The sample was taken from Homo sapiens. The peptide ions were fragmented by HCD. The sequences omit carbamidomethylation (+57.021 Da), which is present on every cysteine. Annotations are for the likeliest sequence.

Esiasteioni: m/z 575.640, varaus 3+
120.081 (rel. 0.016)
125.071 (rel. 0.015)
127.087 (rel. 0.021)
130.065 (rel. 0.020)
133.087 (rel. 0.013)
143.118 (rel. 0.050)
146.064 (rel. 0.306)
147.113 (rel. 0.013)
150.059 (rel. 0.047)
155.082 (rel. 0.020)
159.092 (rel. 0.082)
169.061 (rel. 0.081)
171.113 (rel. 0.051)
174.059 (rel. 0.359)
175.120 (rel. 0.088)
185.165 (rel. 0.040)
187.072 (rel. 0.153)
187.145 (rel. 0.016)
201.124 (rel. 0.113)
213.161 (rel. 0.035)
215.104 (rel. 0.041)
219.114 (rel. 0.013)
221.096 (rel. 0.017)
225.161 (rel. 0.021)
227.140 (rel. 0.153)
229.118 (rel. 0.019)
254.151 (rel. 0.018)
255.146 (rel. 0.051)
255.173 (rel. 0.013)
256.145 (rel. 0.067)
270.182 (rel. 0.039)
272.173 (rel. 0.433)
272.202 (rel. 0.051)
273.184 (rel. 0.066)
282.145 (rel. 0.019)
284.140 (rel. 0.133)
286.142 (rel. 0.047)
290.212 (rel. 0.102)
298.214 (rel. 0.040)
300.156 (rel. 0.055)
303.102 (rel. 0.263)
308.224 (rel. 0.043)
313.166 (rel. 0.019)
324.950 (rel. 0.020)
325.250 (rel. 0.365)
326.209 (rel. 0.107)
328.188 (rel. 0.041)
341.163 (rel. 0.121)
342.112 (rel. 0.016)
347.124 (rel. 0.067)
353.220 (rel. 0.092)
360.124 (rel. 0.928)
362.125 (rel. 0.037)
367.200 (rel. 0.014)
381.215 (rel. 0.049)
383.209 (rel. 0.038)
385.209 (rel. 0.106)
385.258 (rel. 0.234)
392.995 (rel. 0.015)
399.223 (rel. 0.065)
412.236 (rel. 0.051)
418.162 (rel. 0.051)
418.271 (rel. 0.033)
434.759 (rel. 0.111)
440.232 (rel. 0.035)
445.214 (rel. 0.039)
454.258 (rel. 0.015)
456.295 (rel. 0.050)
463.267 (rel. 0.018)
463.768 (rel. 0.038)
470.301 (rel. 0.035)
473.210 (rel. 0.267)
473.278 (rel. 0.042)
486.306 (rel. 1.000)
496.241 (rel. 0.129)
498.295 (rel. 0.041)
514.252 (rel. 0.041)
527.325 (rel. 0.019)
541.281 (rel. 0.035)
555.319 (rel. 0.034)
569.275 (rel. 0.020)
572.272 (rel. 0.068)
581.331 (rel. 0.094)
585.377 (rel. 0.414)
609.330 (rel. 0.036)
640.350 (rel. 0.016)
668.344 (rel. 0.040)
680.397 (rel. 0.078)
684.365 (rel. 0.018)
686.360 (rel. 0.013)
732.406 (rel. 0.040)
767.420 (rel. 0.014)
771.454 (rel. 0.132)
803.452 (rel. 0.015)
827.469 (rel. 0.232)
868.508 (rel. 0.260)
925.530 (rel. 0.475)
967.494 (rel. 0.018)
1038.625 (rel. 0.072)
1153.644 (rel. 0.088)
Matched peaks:
ion	m/z
y1 +R	175.120
y2 +P	272.173
y3 +L	385.258
y4 +T	486.306
y5 +V	585.377
y6 +W	771.454
y7 +P	868.508
y7++	434.759
y8 +G	925.530
y8++	463.267
y10 +DI	1153.644
b1 +[Acetyl]-M	174.059
b2 +E	303.102
b3 +G	360.124
b4 +L	473.210
b5 +V	572.272
y2-NH3	255.146
y8-H2O++	454.258
b3-H2O	342.112
a1	146.064
a4	445.214
internal-GP-CO	127.087
internal-GL-CO	143.118
internal-GP	155.082
internal-EG-H2O	169.061
internal-GL	171.113
internal-LV-CO	185.165
internal-EG	187.072
internal-VT	201.124
internal-LV	213.161
internal-VD	215.104
internal-DI	229.118
internal-PW-CO	256.145
internal-GLV	270.182
internal-EGL-H2O	282.145
internal-PW	284.140
internal-DIG	286.142
internal-EGL	300.156
internal-LVD	328.188
internal-GPW	341.163
internal-PWV	383.209
internal-GLVD	385.209
internal-EGLV	399.223
internal-GPWV	440.232
imm W	159.092
Leading candidate: [Acetyl]-MEGLVDIGPWVTLPR, probability 0.99
Calculated mass: 1723.8967 Da | Explained intensity: 72% | Bond coverage: 13 of 14 | Protein: Zinc finger protein 44 (ZNF44, P15621) | Residues: 21-35 | Taxon: Homo sapiens | Measured neutral mass: 1723.898 Da | Stretches of unproven order: D6-I7